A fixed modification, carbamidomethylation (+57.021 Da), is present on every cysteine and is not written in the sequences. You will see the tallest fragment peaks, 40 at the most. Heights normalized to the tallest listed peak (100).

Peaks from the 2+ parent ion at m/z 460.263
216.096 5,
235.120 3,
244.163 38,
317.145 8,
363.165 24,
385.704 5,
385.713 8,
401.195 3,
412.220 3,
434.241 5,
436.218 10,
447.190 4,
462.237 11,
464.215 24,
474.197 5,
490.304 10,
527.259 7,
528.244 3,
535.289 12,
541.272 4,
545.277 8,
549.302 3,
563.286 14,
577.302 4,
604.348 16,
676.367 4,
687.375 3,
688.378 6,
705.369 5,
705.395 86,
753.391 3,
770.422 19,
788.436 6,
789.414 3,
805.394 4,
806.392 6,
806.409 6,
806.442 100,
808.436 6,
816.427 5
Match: ITTNFVPK, 99%
Modified residues: none | Calculated monoisotopic mass: 918.5175 Da | Organism: Candidatus Lokiarchaeum | Neutral mass: 918.511 Da
Explained peaks: y2 at 244.163 | y4 at 490.304 | y5 at 604.348 | y6 at 705.395 | y7 at 806.442 | b5 at 577.302 | b6 at 676.367 | y7-H2O at 788.436 | y7-NH3 at 789.414 | b4-H2O at 412.220 | a5 at 549.302 | int. TTN at 317.145 | int. TNF at 363.165 | int. TNFV at 462.237 | int. TTNF at 464.215

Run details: Derived from Candidatus Lokiarchaeum ossiferum. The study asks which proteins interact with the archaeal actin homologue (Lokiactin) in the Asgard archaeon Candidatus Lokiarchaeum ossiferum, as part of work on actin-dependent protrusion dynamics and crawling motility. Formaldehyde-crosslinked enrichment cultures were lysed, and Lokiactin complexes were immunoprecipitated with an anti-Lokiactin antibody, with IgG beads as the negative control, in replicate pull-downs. The sample: material: formaldehyde-crosslinked cell lysate; treatment: IgG beads (control); extract: immunoprecipitation, on-bead digest. The digesting enzyme was trypsin. Instrument | timsTOF HT.